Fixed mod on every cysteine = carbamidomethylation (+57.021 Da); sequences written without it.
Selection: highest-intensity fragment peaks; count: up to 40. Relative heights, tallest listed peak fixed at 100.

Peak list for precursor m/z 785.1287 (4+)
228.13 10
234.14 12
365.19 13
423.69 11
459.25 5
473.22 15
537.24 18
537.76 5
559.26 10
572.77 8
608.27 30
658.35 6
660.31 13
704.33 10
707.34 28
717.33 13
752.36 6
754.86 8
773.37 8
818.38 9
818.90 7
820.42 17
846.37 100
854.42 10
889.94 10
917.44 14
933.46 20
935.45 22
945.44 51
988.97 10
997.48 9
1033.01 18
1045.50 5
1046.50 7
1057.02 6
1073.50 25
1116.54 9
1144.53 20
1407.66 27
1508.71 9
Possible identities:
1) SRWETGEVQAQSAAKTPSCKDIVAGDMSK (high, 99%)
Modified residues: only the fixed ones
Monoisotopic mass: 3136.4917 Da
Error: -1.9 ppm
Share of listed intensity explained: 96%
Bond coverage: 20 of 28
Protein: Lymphocyte-specific protein 1 (LSP1, P33241)
Organism: Homo sapiens
Labelled peaks: 228.13 -> int. VQ, 234.14 -> y(2), 365.19 -> y(3), 423.69 -> b(7)^2+, 473.22 -> b(8)^2+, 537.24 -> y(5), 559.26 -> b(4), 572.77 -> b(10)^2+, 608.27 -> y(6), 660.31 -> b(5), 704.33 -> y(13)^2+, 707.34 -> y(7), 717.33 -> b(6), 754.86 -> y(14)^2+, 773.37 -> b(21)^3+, 818.38 -> a(7), 818.90 -> y(15)^2+, 820.42 -> y(8), 846.37 -> b(7), 854.42 -> y(16)^2+, 889.94 -> y(17)^2+, 917.44 -> y(9)-18, 933.46 -> y(18)^2+, 935.45 -> y(9), 945.44 -> b(8), 988.97 -> y(19)-17^2+, 997.48 -> y(19)^2+, 1033.01 -> y(20)^2+, 1045.50 -> a(9), 1046.50 -> precursor^3+, 1073.50 -> b(9), 1116.54 -> a(10), 1144.53 -> b(10), 1407.66 -> y(13), 1508.71 -> y(14)

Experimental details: Material from Homo sapiens was analysed. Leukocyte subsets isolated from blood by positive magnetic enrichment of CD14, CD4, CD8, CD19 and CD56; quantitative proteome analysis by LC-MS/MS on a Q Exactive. Experimental condition: clinical group: rheumatoid arthritis; material: CD14+ monocytes; method: LC-MS/MS Q Exactive. Protease: trypsin. Peptides were fragmented with HCD.